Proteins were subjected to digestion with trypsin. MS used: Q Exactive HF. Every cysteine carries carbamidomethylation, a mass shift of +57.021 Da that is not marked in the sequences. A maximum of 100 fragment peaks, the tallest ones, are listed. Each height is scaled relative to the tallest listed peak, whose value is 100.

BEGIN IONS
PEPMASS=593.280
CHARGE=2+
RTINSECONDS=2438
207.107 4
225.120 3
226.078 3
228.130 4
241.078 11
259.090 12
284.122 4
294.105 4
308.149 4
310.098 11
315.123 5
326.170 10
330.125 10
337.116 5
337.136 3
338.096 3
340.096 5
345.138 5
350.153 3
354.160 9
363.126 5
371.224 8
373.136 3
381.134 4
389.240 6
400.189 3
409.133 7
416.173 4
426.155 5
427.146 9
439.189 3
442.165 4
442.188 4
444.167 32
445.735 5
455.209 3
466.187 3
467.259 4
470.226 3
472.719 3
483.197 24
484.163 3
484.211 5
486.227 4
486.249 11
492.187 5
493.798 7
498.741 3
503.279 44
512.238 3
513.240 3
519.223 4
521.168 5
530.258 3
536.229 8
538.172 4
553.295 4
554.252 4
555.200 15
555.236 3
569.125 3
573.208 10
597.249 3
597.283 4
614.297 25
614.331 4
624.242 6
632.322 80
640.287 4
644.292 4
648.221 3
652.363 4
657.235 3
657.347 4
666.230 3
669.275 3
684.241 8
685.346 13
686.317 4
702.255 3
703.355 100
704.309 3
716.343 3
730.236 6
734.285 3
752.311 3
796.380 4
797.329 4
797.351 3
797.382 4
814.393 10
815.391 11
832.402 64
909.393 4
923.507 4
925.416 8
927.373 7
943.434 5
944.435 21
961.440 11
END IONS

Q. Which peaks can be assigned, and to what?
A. {"y3": 389.240, "y4": 503.279, "y5": 632.322, "y6": 703.355, "y7": 832.402, "y8": 961.440, "b2": 225.120, "b3": 354.160, "b4": 483.197, "b5": 554.252, "b7": 797.329, "y3-18": 371.224, "y4-17": 486.249, "y5-17^2": 308.149, "y6-18": 685.346, "y7-18": 814.393, "y7-17": 815.391, "y8-18": 943.434, "y8-17": 944.435, "y8-17^2": 472.719, "b3-17": 337.136, "b4-17": 466.187, "b5-18": 536.229, "a3": 326.170, "a4": 455.209, "internal EE": 259.090, "internal EEA": 330.125, "internal ENE": 373.136, "internal EAEN": 444.167}

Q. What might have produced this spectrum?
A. (pyro)-QLEEAENELK - secure